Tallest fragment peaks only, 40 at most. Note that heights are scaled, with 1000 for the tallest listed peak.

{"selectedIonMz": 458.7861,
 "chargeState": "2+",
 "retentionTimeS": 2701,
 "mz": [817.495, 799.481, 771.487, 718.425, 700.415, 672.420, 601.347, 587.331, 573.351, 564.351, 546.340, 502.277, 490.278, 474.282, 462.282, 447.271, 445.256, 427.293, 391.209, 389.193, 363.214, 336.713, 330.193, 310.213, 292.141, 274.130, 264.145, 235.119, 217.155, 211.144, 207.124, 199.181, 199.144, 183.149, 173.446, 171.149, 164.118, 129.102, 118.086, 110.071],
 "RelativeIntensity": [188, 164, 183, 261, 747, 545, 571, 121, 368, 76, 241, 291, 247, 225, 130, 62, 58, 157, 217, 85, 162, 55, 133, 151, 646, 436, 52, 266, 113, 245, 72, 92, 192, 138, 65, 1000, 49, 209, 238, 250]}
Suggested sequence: VVGPHPLVV
Match probability: 0.99
Molecular formula: C44H73N11O10; Mass error: +3.8 ppm; Bonds covered: 7 of 8; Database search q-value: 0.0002; Neutral mass: 915.558 Da; Order not fixed by the main ion series: G3-P4
Peak annotations: 110.071 -> immonium H, 118.086 -> y1, 171.149 -> a2, 199.144 -> b2, 217.155 -> y2, 292.141 -> int GPH, 310.213 -> int PLV, 389.193 -> int GPHP, 391.209 -> int VGPH, 427.293 -> y4, 445.256 -> int PHPL, 447.271 -> int HPLV, 462.282 -> a5, 490.278 -> b5, 564.351 -> y5, 587.331 -> b6, 672.420 -> a7, 700.415 -> b7, 718.425 -> y7, 771.487 -> a8, 799.481 -> b8, 817.495 -> y8

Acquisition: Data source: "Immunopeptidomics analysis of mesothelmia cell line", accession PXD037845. The sample comes from Homo sapiens. Which protease was used? None; the peptides were measured undigested. Spectrometer: Orbitrap Fusion.